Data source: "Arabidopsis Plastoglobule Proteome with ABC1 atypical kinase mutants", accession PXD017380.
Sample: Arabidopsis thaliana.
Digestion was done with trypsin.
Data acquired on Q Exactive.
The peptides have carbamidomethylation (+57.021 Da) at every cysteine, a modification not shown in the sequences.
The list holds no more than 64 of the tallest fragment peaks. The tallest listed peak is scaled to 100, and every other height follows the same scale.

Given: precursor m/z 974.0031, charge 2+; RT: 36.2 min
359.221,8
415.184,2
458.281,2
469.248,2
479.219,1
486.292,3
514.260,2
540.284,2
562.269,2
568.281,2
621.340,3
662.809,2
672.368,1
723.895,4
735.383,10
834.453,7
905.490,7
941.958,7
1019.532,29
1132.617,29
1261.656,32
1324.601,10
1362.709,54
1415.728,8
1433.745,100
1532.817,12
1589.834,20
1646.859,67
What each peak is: 514.260: b6, 568.281: b7-NH3, 621.340: y5, 735.383: y6, 834.453: y7, 905.490: y8, 1019.532: y9, 1132.617: y10, 1261.656: y11, 1362.709: y12, 1415.728: y13-H2O, 1433.745: y13, 1532.817: y14, 1589.834: y15, 1646.859: y16
Ranked matches:
- NSVGGVATEINAVNYVSPR: confident
Chemical formula: C83H135N25O29
Theoretical neutral mass: 1945.9858 Da
Precursor error: +3.0 ppm
Intensity explained: 89%
Bonds covered: 12 of 18
Source protein: Photosystem II CP43 reaction center protein (psbC, P56778)
Termini: one end was not made by the enzyme
Order taken from the database: N1-V3, Y15-R19